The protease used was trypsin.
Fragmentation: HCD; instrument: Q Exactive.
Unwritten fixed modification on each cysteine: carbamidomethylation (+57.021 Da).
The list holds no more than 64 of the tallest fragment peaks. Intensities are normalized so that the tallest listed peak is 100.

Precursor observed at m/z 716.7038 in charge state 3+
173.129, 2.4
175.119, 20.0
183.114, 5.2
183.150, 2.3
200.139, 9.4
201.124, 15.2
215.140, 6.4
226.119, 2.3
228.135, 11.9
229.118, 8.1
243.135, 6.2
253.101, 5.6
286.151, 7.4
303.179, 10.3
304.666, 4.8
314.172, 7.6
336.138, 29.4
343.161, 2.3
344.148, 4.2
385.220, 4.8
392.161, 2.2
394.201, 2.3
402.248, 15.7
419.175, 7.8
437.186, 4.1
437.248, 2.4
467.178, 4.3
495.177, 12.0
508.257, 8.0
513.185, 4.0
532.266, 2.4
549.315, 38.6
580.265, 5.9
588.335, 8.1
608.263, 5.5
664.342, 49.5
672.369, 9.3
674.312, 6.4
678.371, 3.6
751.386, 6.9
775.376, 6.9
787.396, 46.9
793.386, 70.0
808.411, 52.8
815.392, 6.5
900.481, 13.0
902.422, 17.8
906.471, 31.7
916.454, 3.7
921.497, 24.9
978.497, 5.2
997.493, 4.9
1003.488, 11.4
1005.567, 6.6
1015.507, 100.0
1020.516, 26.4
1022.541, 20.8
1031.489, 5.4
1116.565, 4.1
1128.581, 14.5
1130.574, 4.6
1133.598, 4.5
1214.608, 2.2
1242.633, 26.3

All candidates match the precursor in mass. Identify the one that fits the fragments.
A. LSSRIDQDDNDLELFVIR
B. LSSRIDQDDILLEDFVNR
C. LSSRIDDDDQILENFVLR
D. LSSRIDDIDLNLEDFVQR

LSSRIDDIDLNLEDFVQR, candidate D.

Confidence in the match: 99%
Explained peaks: 173.129 is a2; 175.119 is y1; 183.114 is b2-H2O; 200.139 is internal LN-CO; 201.124 is b2; 215.140 is internal LE-CO; 228.135 is internal LN; 229.118 is internal ID; 243.135 is internal LE; 286.151 is y2-NH3; 303.179 is y2; 343.161 is internal DLN; 344.148 is internal IDD; 385.220 is y3-NH3; 394.201 is b7²⁺; 402.248 is y3; 508.257 is b9²⁺; 549.315 is y4; 664.342 is y5; 672.369 is b6; 775.376 is y6-H2O; 787.396 is b7; 793.386 is y6; 900.481 is b8; 906.471 is y7; 978.497 is b17-H2O²⁺; 997.493 is b9-H2O; 1003.488 is y8-NH3; 1015.507 is b9; 1020.516 is y8; 1116.565 is y9-NH3; 1133.598 is y9; 1242.633 is b11